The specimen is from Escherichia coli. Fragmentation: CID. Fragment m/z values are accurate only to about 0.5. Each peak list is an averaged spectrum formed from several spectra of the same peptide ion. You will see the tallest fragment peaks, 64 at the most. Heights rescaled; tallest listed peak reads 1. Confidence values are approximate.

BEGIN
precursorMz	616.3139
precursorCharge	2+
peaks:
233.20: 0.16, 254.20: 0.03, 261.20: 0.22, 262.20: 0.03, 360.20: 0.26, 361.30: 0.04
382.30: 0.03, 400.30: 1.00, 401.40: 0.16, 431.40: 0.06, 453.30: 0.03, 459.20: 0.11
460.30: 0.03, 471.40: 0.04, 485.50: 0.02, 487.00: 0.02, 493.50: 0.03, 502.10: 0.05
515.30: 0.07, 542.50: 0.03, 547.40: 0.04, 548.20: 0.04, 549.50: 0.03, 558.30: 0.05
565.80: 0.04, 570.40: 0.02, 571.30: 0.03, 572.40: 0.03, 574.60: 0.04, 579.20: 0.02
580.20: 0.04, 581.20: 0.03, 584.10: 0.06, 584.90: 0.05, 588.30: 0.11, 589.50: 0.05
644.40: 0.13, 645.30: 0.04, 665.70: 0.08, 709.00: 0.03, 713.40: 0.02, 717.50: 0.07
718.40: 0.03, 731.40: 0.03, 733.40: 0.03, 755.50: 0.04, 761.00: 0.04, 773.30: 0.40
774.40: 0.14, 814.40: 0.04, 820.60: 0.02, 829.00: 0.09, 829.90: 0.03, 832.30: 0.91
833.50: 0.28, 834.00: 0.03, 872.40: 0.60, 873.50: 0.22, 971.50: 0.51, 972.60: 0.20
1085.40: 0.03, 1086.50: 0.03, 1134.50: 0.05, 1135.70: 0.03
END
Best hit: PYVVEEDPGVK 0.99
PTMs: none; Chemical formula: C56H86N12O19; Calculated monoisotopic mass: 1230.6132 Da; Share of listed intensity explained: 78%; Bonds covered: 8 of 10
Fragment assignments: 400.30: y4, 515.30: y5, 644.40: y6, 773.30: y7, 872.40: y8, 971.50: y9, 1134.50: y10, 261.20: b2, 360.20: b3, 459.20: b4, 588.30: b5, 717.50: b6, 832.30: b7, 1085.40: b10, 382.30: y4-H2O, 755.50: y7-H2O, 570.40: b5-H2O, 814.40: b7-H2O, 233.20: a2, 431.40: a4, 361.30: b3 isotope, 401.40: y4 isotope, 460.30: b4 isotope, 645.30: y6 isotope, 718.40: b6 isotope, 774.40: y7 isotope, 873.50: y8 isotope, 972.60: y9 isotope, 1135.70: y10 isotope